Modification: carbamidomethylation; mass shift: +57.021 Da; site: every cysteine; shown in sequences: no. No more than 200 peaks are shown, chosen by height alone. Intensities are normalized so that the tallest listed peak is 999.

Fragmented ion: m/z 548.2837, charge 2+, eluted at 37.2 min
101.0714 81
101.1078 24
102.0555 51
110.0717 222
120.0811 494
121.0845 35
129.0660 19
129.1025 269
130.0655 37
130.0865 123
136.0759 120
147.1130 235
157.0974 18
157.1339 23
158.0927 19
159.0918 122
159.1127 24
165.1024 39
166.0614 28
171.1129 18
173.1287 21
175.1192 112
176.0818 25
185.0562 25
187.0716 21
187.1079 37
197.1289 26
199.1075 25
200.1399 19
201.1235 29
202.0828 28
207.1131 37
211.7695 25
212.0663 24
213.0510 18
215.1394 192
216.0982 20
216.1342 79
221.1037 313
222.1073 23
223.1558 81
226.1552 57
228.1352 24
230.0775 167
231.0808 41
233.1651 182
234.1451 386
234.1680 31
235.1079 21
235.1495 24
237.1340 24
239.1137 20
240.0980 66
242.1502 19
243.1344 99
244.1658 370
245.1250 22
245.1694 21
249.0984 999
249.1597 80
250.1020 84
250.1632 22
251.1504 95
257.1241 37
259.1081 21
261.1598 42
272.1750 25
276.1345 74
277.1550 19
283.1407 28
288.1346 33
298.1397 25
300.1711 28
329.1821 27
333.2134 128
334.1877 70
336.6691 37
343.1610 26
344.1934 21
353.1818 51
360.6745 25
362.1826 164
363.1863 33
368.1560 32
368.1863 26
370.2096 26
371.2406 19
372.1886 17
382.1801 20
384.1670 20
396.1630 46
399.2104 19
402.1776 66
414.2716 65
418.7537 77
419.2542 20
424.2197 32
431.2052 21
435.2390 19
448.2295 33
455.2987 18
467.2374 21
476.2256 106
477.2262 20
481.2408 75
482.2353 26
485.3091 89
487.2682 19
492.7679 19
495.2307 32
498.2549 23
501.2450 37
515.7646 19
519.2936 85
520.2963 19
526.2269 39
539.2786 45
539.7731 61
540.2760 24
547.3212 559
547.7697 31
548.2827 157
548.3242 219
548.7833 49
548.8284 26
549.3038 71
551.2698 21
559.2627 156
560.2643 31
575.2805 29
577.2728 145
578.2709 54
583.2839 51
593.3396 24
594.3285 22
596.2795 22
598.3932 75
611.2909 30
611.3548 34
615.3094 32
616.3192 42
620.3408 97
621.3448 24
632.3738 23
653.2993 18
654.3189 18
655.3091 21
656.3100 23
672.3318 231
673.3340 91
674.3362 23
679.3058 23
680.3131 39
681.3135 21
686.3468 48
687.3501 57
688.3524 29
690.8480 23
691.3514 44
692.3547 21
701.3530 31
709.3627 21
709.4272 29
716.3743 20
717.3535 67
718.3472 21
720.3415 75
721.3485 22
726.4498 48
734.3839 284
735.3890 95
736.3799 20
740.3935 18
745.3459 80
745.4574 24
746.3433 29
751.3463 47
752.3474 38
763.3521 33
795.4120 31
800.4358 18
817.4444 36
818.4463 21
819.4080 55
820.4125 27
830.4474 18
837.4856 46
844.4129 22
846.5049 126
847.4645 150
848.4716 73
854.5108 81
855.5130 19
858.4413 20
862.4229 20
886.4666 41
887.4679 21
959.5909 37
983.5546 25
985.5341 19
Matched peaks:
- 147.11: y1 +K
- 234.15: y2 +S
- 333.21: y3 +V
- 519.29: y4 +W
- 620.34: y5 +T
- 734.38: y6 +N
- 847.46: y7 +I
- 492.77: y8(2+) +H
- 249.10: b2 +[Gln->pyro-Glu]-QH
- 362.18: b3 +I
- 476.23: b4 +N
- 577.27: b5 +T
- 763.35: b6 +W
- 382.18: b6(2+)
- 862.42: b7 +V
- 129.10: y1-18
- 130.09: y1-17
- 216.13: y2-18
- 716.37: y6-18
- 717.35: y6-17
- 830.45: y7-17
- 559.26: b5-18
- 745.35: b6-18
- 844.41: b7-18
- 221.10: a2
- 334.19: a3
- 448.23: a4
- 539.28: p-18(2+)
- 539.77: p-17(2+)
- 548.28: p(2+)
- 159.11: internal-VS-28
- 187.11: internal-VS
- 200.14: internal-IN-28
- 216.10: internal-NT
- 223.16: internal-HI-28
- 228.14: internal-IN
- 251.15: internal-HI
- 288.13: internal-TW
- 329.18: internal-INT
- 384.17: internal-NTW-18
- 402.18: internal-NTW
- 501.25: internal-NTWV
- 101.07: imm Q
- 101.11: imm K
- 110.07: imm H
- 159.09: imm W
- 222.11: a2 iso1
- 235.15: y2 iso1
- 250.10: b2 iso1
- 363.19: b3 iso1
- 477.23: b4 iso1
- 520.30: y4 iso1
- 540.28: p-17(2+) iso1
- 548.78: p(2+) iso1
- 560.26: b5-18 iso1
- 578.27: b5 iso1
- 621.34: y5 iso1
- 735.39: y6 iso1
- 746.34: b6-18 iso1
- 848.47: y7 iso1
Assignment: [Gln->pyro-Glu]-QHINTWVSK (firm, 99%)
Mods: cyclisation to pyroglutamate on the N-terminus
Calculated monoisotopic mass: 1094.5509 Da
Precursor error: +1.8 ppm
Intensity explained: 46%
Source protein: Leukocyte elastase inhibitor (Serpinb9, O08797)
Residues: 130-138
Measured neutral mass: 1094.553 Da
Order taken from the database: none
Likely co-fragmented peptide: LEQQLAGIPK (2+, m/z 548.82): b2 243.13, y2 244.17, y4 414.27, y5 485.31, y6 598.39, y7 726.45, b7 740.39, y8 854.51, y9 983.55

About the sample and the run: The analysed material came from Mus musculus. Experimental condition: strain: T. gondii ME49 expressing GFP and luciferase; material: bone marrow-derived dendritic cells; treatment: Toxoplasma gondii infection; time: 2 h post-infection. Digestion protease: trypsin. Spectra were recorded on Q Exactive HF using HCD fragmentation.